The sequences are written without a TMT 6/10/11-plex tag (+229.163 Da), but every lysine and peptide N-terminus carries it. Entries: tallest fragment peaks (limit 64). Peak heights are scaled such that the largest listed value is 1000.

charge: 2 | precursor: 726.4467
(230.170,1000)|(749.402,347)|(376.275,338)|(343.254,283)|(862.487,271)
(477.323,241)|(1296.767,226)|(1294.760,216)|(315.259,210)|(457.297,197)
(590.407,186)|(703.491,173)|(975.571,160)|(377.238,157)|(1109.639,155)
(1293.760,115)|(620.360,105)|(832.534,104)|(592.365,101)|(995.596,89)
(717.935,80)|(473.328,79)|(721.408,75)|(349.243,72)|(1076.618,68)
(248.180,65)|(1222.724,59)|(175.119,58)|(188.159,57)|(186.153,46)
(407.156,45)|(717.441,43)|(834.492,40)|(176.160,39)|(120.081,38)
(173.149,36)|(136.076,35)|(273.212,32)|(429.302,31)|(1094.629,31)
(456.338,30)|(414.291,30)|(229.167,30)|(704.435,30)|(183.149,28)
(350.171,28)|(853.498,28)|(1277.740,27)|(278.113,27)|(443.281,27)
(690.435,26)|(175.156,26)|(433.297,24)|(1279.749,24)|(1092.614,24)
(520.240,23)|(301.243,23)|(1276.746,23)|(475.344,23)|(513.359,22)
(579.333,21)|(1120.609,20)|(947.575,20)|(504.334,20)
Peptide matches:
1. LNYELLTK: 99%
Modifications: only the fixed ones | Elemental formula: C62[13C]8H116N12[15N]2O18 | Intensity explained: 71% | Cleavages seen: 7 of 7 | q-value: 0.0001 | Taxon: Drosophila melanogaster | Observed mass: 1450.879 Da | Order not shown by the fragments: none
Labelled peaks: 136.08 immonium Y, 230.17 tag ion, 278.11 int(NY), 315.26 a1, 343.25 b1, 376.28 y1, 407.16 int(NYE), 429.30 a2, 457.30 b2, 477.32 y2, 520.24 int(NYEL), 590.41 y3, 592.37 a3, 620.36 b3, 703.49 y4, 717.44 parent-H2O++, 717.94 parent-NH3++, 721.41 a4, 749.40 b4, 832.53 y5, 834.49 a5, 862.49 b5, 947.58 a6, 975.57 b6, 995.60 y6, 1076.62 b7, 1092.61 y7-NH3, 1109.64 y7

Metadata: The sample under study is from Drosophila melanogaster. Digestion of the proteins employed trypsin. Instrument = Orbitrap Fusion; fragmentation = HCD.